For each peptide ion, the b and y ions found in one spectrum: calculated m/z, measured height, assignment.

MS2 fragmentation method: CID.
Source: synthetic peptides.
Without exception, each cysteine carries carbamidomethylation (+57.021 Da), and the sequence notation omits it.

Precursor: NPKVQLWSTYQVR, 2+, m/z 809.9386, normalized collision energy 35
274.187 1 y(2)
340.198 6 b(3)
340.708 2 b(6)++
402.246 3 y(3)
439.266 12 b(4)
565.309 7 y(4)
567.325 4 b(5)
590.809 1 y(9)++
666.357 8 y(5)
680.409 16 b(6)
704.391 100 y(11)++
753.389 63 y(6)
866.488 9 b(7)
939.468 39 y(7)
953.520 3 b(8)
1052.552 21 y(8)
1054.568 3 b(9)
1180.611 42 y(9)
1217.631 2 b(10)
1279.679 25 y(10)
1345.690 1 b(11)
1407.774 2 y(11)
1444.758 7 b(12)

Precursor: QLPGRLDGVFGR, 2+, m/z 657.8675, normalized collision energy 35
379.209 3 y(3)
535.299 90 y(5)
537.296 17 y(10)++
593.838 7 y(11)++
650.326 100 y(6)
763.410 21 y(7)
780.436 66 b(7)
919.511 3 y(8)
936.526 3 b(9)
1073.585 3 y(10)
1140.616 3 b(11)

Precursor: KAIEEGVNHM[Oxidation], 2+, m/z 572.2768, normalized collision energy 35
166.053 7 y(1)
200.139 7 b(2)
303.112 22 y(2)
313.223 19 b(3)
417.155 30 y(3)
442.266 19 b(4)
489.754 100 b(9)++
516.224 11 y(4)
628.330 4 b(6)
702.288 44 y(6)
727.398 33 b(7)
831.330 41 y(7)
841.441 44 b(8)
944.414 44 y(8)
978.500 48 b(9)
1015.451 63 y(9)

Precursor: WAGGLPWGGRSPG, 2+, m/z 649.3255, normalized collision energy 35
258.124 2 b(2)
260.124 1 y(3)
372.167 2 b(4)
407.204 5 y(8)++
463.746 1 y(9)++
473.247 3 y(5)
485.251 29 b(5)
520.767 3 y(11)++
530.268 9 y(6)
556.286 2 y(12)++
563.283 2 b(11)++
582.303 2 b(6)
611.809 7 b(12)++
716.347 4 y(7)
768.383 3 b(7)
813.400 100 y(8)
825.404 1 b(8)
926.484 3 y(9)
983.506 1 y(10)
1038.527 2 b(10)
1040.527 10 y(11)
1125.559 4 b(11)

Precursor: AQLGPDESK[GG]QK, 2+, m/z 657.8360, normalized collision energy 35
200.103 12 b(2)
275.171 2 y(2)
313.187 10 b(3)
370.208 7 b(4)
473.235 12 y(7)++
501.746 10 y(8)++
517.309 5 y(3)
558.288 100 y(9)++
582.288 6 b(6)
584.783 4 b(10)++
604.341 15 y(4)
622.318 3 y(10)++
711.331 2 b(7)
733.384 12 y(5)
798.363 1 b(8)
848.411 2 y(6)
945.464 37 y(7)
1002.485 53 y(8)
1040.501 2 b(9)
1115.569 26 y(9)
1168.559 7 b(10)

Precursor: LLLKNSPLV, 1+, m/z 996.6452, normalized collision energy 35
328.223 6 y(3)
340.259 7 b(3)
415.255 3 y(4)
468.354 7 b(4)
529.298 3 y(5)
582.397 37 b(5)
657.393 35 y(6)
669.429 100 b(6)
766.482 7 b(7)
770.477 53 y(7)
879.566 43 b(8)
883.561 3 y(8)

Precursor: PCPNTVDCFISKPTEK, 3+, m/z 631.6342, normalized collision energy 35
258.091 7 b(2)
474.256 3 y(4)
475.271 1 y(8)++
555.287 4 y(9)++
570.234 1 b(5)
602.351 3 y(5)
612.800 10 y(10)++
669.302 2 b(6)
689.383 5 y(6)
712.858 2 y(12)++
769.880 1 y(13)++
784.329 3 b(7)
802.467 3 y(7)
809.374 3 b(14)++
818.406 100 y(14)++
873.895 2 b(15)++
898.421 6 y(15)++
1091.428 1 b(9)
1109.566 1 y(9)

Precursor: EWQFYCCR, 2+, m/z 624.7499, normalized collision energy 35
316.129 4 b(2)
329.625 1 y(4)++
335.150 26 y(2)
403.160 1 y(5)++
444.188 8 b(3)
467.189 17 y(6)++
495.180 88 y(3)
560.229 4 y(7)++
591.256 9 b(4)
658.244 100 y(4)
754.320 9 b(5)
805.312 83 y(5)
914.350 4 b(6)
933.371 22 y(6)
1074.381 1 b(7)

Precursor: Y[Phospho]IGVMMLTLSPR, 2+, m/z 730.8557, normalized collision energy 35
272.172 24 y(2)
357.121 30 b(2)
359.204 70 y(3)
409.234 4 y(7)++
414.142 29 b(3)
472.288 37 y(4)
474.754 11 y(8)++
513.211 35 b(4)
524.288 8 y(9)++
552.799 8 y(10)++
573.336 73 y(5)
609.341 33 y(11)++
644.251 35 b(5)
686.420 95 y(6)
775.292 60 b(6)
817.460 51 y(7)
888.376 44 b(7)
948.501 100 y(8)
989.424 27 b(8)
1047.569 8 y(9)
1102.508 66 b(9)
1104.590 97 y(10)
1189.540 30 b(10)
1217.674 27 y(11)
1286.592 18 b(11)

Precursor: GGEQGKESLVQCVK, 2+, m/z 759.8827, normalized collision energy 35
244.093 7 b(3)
246.181 4 y(2)
343.659 1 b(7)++
372.151 9 b(4)
406.212 31 y(3)
417.231 1 y(7)++
429.173 12 b(5)
443.717 4 b(9)++
493.251 3 b(10)++
534.270 38 y(4)
545.800 5 y(9)++
557.268 21 b(6)
574.311 9 y(10)++
633.339 50 y(5)
637.296 9 b(12)++
638.340 27 y(11)++
686.310 34 b(7)
702.861 19 y(12)++
731.372 10 y(13)++
746.423 19 y(6)
773.342 6 b(8)
833.455 69 y(7)
886.427 27 b(9)
962.498 100 y(8)
985.495 46 b(10)
1090.593 21 y(9)
1113.553 22 b(11)
1147.614 48 y(10)
1273.584 9 b(12)
1275.673 2 y(11)
1372.653 14 b(13)